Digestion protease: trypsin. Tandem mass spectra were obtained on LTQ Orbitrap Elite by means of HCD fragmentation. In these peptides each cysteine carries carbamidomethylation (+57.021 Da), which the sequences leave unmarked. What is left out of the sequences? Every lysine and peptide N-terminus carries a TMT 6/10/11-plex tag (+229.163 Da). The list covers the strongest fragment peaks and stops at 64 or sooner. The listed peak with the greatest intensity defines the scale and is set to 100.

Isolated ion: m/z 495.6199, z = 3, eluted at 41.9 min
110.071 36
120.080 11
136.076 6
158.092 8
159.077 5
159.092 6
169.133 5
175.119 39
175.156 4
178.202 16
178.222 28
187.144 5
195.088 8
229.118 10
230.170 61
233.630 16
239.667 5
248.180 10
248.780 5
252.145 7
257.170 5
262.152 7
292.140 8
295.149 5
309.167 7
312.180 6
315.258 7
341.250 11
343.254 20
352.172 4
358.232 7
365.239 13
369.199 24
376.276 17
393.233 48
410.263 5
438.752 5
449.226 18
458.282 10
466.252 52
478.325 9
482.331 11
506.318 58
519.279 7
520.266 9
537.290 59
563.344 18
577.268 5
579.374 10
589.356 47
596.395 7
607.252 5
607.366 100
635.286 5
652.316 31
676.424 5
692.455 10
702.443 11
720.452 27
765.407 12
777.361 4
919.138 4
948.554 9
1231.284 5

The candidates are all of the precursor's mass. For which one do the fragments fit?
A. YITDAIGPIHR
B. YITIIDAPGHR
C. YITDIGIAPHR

(B)
Matched b and y ion counts: 5 for A, 13 for B and 5 for C.

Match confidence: 0.99
Ions assigned: y1 = 175.119, y2 = 312.180, y3 = 369.199, y4 = 466.252, y4²⁺ = 233.630, y5 = 537.290, y6 = 652.316, y7 = 765.407, b1 = 393.233, b2 = 506.318, b3 = 607.366, b4 = 720.452, b6 = 948.554, y1-NH3 = 158.092, y2-NH3 = 295.149, y3-NH3 = 352.172, y4-NH3 = 449.226, y5-NH3 = 520.266, y6-NH3 = 635.286, b3-H2O = 589.356, b4-H2O = 702.443, a1 = 365.239, a2 = 478.325, a3 = 579.374, a4 = 692.455, internal GH = 195.088, internal ID = 229.118, internal PGH = 292.140, Imm-H = 110.071, Imm-Y = 136.076, tag ion = 230.170